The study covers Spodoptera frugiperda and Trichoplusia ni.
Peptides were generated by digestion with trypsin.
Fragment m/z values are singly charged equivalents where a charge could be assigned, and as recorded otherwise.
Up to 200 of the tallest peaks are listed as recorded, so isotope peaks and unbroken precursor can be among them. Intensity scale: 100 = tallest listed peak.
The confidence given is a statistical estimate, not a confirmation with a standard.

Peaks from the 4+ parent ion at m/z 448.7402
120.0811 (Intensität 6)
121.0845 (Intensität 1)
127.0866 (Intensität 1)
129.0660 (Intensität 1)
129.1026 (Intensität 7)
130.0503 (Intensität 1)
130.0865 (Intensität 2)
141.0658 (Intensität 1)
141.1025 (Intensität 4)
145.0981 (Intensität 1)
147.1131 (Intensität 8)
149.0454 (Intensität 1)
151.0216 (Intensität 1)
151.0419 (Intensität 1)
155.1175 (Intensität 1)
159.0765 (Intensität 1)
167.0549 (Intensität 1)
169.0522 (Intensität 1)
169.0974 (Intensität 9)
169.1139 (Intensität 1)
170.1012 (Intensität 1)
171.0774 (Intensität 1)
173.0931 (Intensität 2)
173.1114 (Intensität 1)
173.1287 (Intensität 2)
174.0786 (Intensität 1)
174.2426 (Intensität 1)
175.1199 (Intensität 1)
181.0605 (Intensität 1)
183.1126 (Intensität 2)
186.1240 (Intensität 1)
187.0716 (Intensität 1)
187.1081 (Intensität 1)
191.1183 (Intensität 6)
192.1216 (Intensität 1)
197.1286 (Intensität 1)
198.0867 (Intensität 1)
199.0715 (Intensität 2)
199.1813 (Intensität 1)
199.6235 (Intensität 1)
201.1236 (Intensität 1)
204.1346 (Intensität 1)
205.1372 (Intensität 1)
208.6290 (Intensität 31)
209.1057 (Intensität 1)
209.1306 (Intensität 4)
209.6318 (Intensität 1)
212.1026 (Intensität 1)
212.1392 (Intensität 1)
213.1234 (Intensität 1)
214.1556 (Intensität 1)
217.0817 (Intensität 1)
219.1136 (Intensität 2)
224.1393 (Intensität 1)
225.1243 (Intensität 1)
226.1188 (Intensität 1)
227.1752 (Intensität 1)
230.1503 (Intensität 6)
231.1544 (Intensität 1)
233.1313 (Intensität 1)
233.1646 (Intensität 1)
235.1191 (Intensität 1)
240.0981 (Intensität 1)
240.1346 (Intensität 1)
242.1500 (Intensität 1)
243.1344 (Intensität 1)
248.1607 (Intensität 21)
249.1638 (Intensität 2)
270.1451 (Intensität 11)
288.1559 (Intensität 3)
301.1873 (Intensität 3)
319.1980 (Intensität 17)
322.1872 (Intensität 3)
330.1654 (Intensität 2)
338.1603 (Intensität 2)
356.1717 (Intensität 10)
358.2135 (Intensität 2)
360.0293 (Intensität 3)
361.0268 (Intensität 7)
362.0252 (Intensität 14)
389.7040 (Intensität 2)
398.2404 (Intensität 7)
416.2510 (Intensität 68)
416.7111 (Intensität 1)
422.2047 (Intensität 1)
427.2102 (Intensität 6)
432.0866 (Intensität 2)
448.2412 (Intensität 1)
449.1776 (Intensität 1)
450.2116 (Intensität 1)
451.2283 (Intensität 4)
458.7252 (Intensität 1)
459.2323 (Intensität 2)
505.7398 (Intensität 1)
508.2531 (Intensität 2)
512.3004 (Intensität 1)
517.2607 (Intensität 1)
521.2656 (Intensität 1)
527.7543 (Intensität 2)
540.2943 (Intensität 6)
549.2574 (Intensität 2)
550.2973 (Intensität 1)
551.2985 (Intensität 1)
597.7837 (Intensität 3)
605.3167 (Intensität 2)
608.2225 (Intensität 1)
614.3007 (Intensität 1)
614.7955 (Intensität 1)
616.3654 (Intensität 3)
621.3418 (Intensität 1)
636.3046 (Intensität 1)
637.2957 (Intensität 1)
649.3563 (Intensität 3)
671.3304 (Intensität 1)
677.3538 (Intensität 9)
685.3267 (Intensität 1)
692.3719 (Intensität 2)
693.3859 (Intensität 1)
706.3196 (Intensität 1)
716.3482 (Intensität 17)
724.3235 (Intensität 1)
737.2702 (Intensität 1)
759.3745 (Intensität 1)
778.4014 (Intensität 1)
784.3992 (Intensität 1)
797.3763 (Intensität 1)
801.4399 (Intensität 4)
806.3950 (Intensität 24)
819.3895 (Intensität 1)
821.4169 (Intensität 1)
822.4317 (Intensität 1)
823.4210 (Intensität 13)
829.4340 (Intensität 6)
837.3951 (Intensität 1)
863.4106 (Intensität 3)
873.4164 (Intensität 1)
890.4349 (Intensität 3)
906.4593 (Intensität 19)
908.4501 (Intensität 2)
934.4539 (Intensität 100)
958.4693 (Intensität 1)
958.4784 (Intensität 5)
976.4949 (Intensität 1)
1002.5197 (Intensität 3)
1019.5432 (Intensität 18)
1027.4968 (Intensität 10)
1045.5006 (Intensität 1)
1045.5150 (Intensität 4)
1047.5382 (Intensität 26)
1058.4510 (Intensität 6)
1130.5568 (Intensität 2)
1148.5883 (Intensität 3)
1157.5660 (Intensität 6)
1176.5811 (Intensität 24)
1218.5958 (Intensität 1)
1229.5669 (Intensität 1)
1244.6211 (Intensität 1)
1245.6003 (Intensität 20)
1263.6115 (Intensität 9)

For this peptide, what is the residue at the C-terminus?
Lysine, written K.

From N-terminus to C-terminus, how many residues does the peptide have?
Length: 16 residues.

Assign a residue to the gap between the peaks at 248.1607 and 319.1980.
Observed difference: 71.0373. Matching residue: alanine (A). Residue mass: 71.0371.

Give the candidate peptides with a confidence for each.
AFHALHEQIESIPATK (prob. 99%)

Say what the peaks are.
147.1131 is y1 | 248.1607 is y2 | 319.1980 is y3 | 416.2510 is y4 | 208.6290 is y4++ | 616.3654 is y6 | 219.1136 is b2 | 356.1717 is b3 | 427.2102 is b4 | 540.2943 is b5 | 677.3538 is b6 | 806.3950 is b7 | 934.4539 is b8 | 1047.5382 is b9 | 1176.5811 is b10 | 1263.6115 is b11 | 823.4210 is b15++ | 129.1026 is y1-H2O | 130.0865 is y1-NH3 | 230.1503 is y2-H2O | 301.1873 is y3-H2O | 398.2404 is y4-H2O | 199.6235 is y4-H2O++ | 338.1603 is b3-H2O | 458.7252 is b8-H2O++ | 1245.6003 is b11-H2O | 191.1183 is a2 | 512.3004 is a5 | 649.3563 is a6 | 778.4014 is a7 | 906.4593 is a8 | 1019.5432 is a9 | 1148.5883 is a10 | 141.1025 is int(PA-CO) | 145.0981 is int(AT-CO) | 169.0974 is int(PA) | 173.0931 is int(AT) | 173.1287 is int(SI-CO) | 183.1126 is int(SI-H2O) | 199.0715 is int(ES-H2O) | 201.1236 is int(SI) | 209.1057 is int(HA) | 214.1556 is int(QI-CO) | 217.0817 is int(ES) | 225.1243 is int(IE-H2O) | 242.1500 is int(QI) | 243.1344 is int(IE) | 270.1451 is int(PAT) | 322.1872 is int(HAL) | 330.1654 is int(IES) | 451.2283 is int(ALHE) | 508.2531 is int(LHEQ) | 120.0811 is imm. F | 121.0845 is imm. F 13C | 170.1012 is int(PA) 13C | 192.1216 is a2 13C | 209.1306 is y4++ 13C | 209.6318 is y4++ 13C2 | 231.1544 is y2-H2O 13C | 249.1638 is y2 13C

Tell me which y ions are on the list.
y1, y2, y3, y4 and y6.

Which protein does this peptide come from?
Uncharacterized protein LOC113498483 isoform X4 (LOC113498483, A0A7E5W1A3, Trichoplusia ni), residues 58 to 73.

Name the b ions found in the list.
b2, b3, b4, b5, b6, b7, b8, b9, b10, b11 and b15.